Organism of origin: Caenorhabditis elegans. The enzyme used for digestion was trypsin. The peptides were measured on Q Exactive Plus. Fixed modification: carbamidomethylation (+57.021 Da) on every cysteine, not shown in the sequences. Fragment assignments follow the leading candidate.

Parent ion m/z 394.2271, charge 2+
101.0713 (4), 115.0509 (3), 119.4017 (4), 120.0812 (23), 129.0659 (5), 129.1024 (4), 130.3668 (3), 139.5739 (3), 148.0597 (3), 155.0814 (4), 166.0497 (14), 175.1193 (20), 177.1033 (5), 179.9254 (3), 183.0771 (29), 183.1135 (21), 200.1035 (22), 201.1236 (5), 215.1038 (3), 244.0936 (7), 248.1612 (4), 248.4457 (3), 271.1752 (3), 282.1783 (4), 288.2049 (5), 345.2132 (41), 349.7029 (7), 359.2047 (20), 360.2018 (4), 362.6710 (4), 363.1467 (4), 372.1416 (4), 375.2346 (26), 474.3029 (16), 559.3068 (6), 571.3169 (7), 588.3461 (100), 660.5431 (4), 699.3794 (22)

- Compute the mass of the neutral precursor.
  786.440 Da = 2 × (m/z − 1.00728).

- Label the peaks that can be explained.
  588.3461 [y5]; 183.0771 [b2-NH3]; 375.2346 [y3]; 699.3794 [y6-NH3]; 200.1035 [b2]; 183.1135 [int SL-H2O]; 175.1193 [y1]; 474.3029 [y4]; 349.7029 [y6-H2O 2+]; 571.3169 [y5-NH3]; 201.1236 [int SL]; 288.2049 [y2]; 101.0713 [Imm-Q]; 271.1752 [y2-NH3]

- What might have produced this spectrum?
  1. AQNVSLR	high, 98%

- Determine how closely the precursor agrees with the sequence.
  Calculated m/z 394.2247 implies an error of +6.1 ppm.

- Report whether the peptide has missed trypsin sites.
  Missed cleavages: none.

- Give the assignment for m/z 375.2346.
  m/z 375.2346 = y3; the last 3 residues (SLR), charge 1+.

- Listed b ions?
  b2.